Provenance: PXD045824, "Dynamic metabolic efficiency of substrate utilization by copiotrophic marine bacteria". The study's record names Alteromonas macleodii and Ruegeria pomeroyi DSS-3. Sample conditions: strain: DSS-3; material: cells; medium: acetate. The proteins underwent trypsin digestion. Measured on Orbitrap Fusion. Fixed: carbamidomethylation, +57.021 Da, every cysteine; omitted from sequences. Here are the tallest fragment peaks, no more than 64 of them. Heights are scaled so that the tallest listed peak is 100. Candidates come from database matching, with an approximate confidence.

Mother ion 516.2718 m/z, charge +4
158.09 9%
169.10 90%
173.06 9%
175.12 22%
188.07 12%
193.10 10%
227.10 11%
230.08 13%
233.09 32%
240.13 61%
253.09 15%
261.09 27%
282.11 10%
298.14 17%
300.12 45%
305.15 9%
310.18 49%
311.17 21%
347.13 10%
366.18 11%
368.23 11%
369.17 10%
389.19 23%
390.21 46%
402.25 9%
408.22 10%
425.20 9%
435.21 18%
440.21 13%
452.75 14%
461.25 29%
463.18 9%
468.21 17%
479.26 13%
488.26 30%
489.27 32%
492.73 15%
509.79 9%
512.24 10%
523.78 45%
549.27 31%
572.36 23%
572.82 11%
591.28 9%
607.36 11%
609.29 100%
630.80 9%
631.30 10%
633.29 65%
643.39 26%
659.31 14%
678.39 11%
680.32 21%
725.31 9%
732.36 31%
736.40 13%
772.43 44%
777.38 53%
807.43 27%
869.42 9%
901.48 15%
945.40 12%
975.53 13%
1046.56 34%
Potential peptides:
1. APEAAKPAAPAAPAAPAPSDYK - 0.99
Mods: none; Formula: C93H144N24O29; Calculated monoisotopic mass: 2061.0531 Da; Precursor mass error: +2.4 ppm; Intensity explained: 53%; Backbone bonds with an ion: 15 of 21; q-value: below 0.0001; From protein: Uncharacterized protein (SPO2231, Q5LR98); Precursor neutral mass: 2061.058 Da
Ions assigned: b2 at 169.10 | int(PE) at 227.10 | int(PAA) at 240.13 | int(PSD-H2O) at 282.11 | b3 at 298.14 | int(PSD) at 300.12 | y5++ at 305.15 | y2 at 310.18 | int(AAKP) at 368.23 | b4 at 369.17 | y7++ at 389.19 | int(PAAPA) at 408.22 | y3 at 425.20 | b5 at 440.21 | b10++ at 452.75 | int(PSDY) at 463.18 | int(PAPSD) at 468.21 | b11-H2O++ at 479.26 | b11++ at 488.26 | y4 at 512.24 | b12++ at 523.78 | y5-H2O at 591.28 | y5 at 609.29 | y6 at 680.32 | b8 at 736.40 | y7 at 777.38 | b9 at 807.43 | b11 at 975.53 | b12 at 1046.56
Probably co-isolated: GGDGYLDHVGDAQSR, charge 3, m/z 516.23; its peaks: y1 at 175.12 | b3 at 230.08 | y3 at 390.21 | y4 at 461.25 | y6 at 633.29 | y7 at 732.36 | y8 at 869.42